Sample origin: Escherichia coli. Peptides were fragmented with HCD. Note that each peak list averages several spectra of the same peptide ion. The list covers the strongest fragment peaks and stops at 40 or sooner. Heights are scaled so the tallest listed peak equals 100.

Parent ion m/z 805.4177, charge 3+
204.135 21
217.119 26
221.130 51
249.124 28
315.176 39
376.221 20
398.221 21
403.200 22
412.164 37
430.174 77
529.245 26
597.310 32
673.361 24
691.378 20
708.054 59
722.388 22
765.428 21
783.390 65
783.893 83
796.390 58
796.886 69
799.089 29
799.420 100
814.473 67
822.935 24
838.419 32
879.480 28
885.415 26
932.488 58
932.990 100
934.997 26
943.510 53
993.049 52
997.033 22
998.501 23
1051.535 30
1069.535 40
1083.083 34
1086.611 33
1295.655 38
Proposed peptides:
#1 EYHVQLDIAMQSGKPKEIAEK, 90%
Formula: C106H172N28O34S
Calculated mass: 2413.2311 Da
Share of listed intensity explained: 46%
Backbone bonds with an ion: 10 of 20
Stretches of unproven order: E1-Y2, M10-Q11, S12-K14, P15-K21
Fragment annotation: 799.42 is precursor-H2O+++ | 430.17 is b3 | 814.47 is y7 | 708.05 is y19+++ | 943.51 is y17++ | 993.05 is y18++ | 1069.54 is b9 | 412.16 is b3-H2O | 1086.61 is y10 | 1051.54 is b9-H2O | 879.48 is y16++ | 529.25 is b4 | 885.42 is b7 | 935.00 is y17-NH3++ | 673.36 is y12++ | 822.94 is y15++ | 998.50 is b8 | 765.43 is y14++